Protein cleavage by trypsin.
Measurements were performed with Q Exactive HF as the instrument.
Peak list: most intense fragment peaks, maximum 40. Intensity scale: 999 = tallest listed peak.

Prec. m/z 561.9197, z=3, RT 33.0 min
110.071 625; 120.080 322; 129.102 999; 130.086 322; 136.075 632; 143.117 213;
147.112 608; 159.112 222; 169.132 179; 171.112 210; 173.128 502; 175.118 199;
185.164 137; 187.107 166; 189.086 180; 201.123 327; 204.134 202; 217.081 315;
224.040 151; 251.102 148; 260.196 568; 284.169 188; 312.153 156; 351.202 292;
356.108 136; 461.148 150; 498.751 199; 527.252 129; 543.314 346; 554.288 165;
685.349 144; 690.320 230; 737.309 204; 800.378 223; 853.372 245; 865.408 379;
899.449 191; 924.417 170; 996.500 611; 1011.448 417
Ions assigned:
  129.10 y1-H2O
  136.08 imm(Y)
  110.07 imm(H)
  147.11 y1
  1011.45 y8
  130.09 y1-NH3
  853.37 y6
  690.32 y5
  159.11 a2
  284.17 y2
  924.42 y7
  187.11 b2
  461.15 int SEED
  527.25 y4
Top hit: VSEEDISAYYDQHK (confidence 99%)
Mods: none | Theoretical neutral mass: 1682.7424 Da | Mass error: -3.0 ppm | Matched intensity: 43% | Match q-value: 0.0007 | Observed mass: 1682.737 Da | Order taken from the database: V1-S2, E3-I6, D11-Q12